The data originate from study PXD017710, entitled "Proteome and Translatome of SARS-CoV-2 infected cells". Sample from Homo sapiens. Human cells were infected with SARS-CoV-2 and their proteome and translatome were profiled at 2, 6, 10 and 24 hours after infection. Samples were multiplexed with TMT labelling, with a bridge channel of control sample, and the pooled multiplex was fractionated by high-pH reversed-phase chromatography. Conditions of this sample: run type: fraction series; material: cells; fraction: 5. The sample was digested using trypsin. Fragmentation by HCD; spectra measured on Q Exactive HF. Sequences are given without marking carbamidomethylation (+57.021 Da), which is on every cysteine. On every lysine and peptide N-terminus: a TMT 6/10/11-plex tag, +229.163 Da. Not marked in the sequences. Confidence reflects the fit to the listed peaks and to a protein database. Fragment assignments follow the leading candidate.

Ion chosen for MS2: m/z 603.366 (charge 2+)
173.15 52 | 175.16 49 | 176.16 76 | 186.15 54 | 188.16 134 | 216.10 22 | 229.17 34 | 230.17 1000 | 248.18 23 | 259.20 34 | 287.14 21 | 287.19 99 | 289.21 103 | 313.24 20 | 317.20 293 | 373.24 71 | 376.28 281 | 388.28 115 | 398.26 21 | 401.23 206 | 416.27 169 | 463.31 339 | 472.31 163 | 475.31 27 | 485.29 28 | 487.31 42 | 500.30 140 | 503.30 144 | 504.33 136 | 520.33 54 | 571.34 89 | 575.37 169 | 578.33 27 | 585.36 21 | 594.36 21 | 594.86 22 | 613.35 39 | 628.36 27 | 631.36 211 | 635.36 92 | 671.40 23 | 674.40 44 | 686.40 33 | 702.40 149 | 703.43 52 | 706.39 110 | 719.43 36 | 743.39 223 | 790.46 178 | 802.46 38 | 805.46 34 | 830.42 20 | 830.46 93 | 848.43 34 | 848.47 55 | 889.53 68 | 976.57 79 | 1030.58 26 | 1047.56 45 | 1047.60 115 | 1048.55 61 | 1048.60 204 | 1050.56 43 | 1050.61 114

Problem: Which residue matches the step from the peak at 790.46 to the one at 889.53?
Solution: The spacing comes out at 99.07. That corresponds to valine (V), residue mass 99.07.

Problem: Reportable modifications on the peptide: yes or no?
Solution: Nope.

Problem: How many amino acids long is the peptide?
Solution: Residue count: 9.

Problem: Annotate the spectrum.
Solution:
y1	376.28
y3	504.33
y6	719.43
y7	790.46
y8	889.53
b1	317.20
b2	416.27
b3	487.31
b6	702.40
b8	830.46
y5-NH3	631.36
b2-H2O	398.26
a1	289.21
a2	388.28
a6	674.40
a8	802.46
p-H2O²⁺	594.36
p-NH3²⁺	594.86
internal ASG	216.10
internal AASG	287.14
tag ion	230.17

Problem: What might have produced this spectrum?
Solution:
* SVAASGAGK (prob. 95%)
Probably co-isolated: GNVAGDSK, charge 2, m/z 603.35; its peaks: b2 401.23, y2 463.31, b3 500.30, b4 571.34, y3 578.33, b5 628.36, y4 635.36, y5 706.39, b6 743.39, y6 805.46, b7 830.42